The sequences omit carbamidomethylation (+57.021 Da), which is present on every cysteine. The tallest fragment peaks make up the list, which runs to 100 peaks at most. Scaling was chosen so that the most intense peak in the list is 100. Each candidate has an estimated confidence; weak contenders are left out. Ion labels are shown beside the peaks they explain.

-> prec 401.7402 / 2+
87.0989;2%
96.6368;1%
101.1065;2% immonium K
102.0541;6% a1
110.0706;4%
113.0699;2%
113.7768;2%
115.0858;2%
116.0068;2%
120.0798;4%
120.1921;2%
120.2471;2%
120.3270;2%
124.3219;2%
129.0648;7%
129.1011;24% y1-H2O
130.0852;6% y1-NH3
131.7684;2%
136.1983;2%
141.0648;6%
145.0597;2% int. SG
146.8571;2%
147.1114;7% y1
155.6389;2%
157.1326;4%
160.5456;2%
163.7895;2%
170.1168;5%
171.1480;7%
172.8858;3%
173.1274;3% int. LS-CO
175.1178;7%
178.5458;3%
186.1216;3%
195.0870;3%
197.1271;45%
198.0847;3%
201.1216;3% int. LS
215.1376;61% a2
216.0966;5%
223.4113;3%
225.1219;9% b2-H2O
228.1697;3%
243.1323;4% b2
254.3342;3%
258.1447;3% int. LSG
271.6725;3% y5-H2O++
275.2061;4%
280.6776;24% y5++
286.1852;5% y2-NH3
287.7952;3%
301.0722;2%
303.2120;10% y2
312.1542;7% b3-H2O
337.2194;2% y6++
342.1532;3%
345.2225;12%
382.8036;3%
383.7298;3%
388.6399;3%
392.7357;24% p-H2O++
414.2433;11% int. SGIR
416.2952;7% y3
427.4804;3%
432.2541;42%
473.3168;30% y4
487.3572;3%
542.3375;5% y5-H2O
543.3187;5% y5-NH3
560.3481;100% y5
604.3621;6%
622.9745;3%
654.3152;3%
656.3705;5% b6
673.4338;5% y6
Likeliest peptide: ELSGIRK [0.99]
Monoisotopic mass: 801.4709 Da
Precursor error: -6.2 ppm
Bonds covered: 6 of 6
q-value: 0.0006

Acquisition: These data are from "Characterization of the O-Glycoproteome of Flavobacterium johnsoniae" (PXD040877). Sample source (organism): Flavobacterium johnsoniae UW101. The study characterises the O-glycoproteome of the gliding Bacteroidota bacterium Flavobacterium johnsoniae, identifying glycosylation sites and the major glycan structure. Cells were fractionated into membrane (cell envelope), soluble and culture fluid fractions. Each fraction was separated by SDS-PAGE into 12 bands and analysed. Conditions of this sample: strain: UW101; material: soluble fraction; extract: SDS-PAGE gel bands, trypsin digest. Digested with trypsin. Acquisition was done on Orbitrap Fusion Lumos.